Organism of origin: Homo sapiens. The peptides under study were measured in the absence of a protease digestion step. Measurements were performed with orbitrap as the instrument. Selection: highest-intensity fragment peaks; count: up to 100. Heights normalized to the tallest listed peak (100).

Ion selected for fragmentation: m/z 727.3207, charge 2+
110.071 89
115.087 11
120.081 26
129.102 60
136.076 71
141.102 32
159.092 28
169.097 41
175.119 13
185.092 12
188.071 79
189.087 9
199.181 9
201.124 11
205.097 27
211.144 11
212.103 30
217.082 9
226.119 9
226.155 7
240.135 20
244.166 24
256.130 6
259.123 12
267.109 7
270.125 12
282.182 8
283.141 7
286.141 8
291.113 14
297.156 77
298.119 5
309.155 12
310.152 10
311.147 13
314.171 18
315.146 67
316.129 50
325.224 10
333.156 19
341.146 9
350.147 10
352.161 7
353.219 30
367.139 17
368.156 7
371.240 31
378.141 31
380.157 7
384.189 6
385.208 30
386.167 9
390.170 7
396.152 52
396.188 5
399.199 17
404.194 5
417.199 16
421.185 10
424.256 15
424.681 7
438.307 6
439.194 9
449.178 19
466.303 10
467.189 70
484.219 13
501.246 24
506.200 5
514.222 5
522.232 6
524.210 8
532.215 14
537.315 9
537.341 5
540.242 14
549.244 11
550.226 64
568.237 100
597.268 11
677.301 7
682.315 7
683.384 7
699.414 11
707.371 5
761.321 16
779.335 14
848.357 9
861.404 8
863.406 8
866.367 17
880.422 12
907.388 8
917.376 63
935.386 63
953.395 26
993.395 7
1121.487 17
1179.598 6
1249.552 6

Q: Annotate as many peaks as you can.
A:
ion	m/z
y1	205.097
y2	333.156
y3	404.194
y4	501.246
b3	396.152
b4	467.189
b5	568.237
b7	779.335
b7²⁺	390.170
b8	866.367
b9	953.395
b11	1121.487
b12	1249.552
y2-H2O	315.146
y2-NH3	316.129
y4-NH3	484.219
b3-H2O	378.141
b4-H2O	449.178
b5-H2O	550.226
b7-H2O	761.321
b8-H2O	848.357
b8-H2O²⁺	424.681
b9-H2O	935.386
a3	368.156
a4	439.194
a5	540.242
int(SPA)	256.130
int(PAQ)	297.156
int(HAT)	310.152
int(ATPN)	384.189
int(PNSS)	386.167
imm. H	110.071
imm. W	159.092

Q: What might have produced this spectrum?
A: {"EEHATPNSSPAQW": 0.99}

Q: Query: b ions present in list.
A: b3, b4, b5, b7, b8, b9, b11 and b12.

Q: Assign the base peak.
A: m/z 568.237, ion b5, the first 5 residues (EEHAT), charge 1+.

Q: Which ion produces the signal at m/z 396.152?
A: Ion: b3. m/z: 396.152. Corresponds to the first 3 residues (EEH), charge 1+.

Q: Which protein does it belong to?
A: DmX-like protein 2 (DMXL2, Q8TDJ6), residues 2307 to 2319.